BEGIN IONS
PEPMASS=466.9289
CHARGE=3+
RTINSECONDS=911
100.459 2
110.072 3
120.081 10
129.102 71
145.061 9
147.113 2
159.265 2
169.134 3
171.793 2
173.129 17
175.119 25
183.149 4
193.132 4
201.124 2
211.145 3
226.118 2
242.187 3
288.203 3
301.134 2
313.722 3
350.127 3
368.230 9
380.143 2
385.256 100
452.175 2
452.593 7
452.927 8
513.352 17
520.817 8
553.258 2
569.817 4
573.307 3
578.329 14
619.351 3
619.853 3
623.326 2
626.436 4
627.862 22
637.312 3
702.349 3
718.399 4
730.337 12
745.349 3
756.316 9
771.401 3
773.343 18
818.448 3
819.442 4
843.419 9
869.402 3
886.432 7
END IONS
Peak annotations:
m/z 175.119: y1 +R
m/z 288.203: y2 +I
m/z 385.256: y3 +P
m/z 193.132: y3++
m/z 513.352: y4 +K
m/z 626.436: y5 +L
m/z 313.722: y5++
m/z 520.817: y8++ +REE
m/z 578.329: y9++ +D
m/z 627.862: y10++ +V
m/z 145.061: b1 +(+43.01)-T
m/z 773.343: b6
m/z 886.432: b7 +L
m/z 368.230: y3-NH3
m/z 569.817: y9-NH3++
m/z 619.351: y10-NH3++
m/z 226.118: b2-H2O
m/z 756.316: b6-NH3
m/z 869.402: b7-NH3
m/z 745.349: a6
m/z 183.149: int. PI-CO
m/z 211.145: int. PI
m/z 242.187: int. LK
m/z 619.853: y10-NH3++ iso1
ID: (+43.01)-TVDREELKPIR (90%)
Precursor error: +1.6 ppm | Explained intensity: 60% | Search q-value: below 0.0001 | Protein's organism: Mus musculus | Residues the ladder does not order: R4-E6

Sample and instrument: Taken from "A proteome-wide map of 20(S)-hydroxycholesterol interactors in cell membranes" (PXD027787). The specimen is from Mus musculus. Sample details: strain: NIH3T3; material: cell lysate; extract: biotinylated 20(S)-hydroxycholesterol probe pulldown. The proteins had been digested by trypsin. Dissociation method: HCD.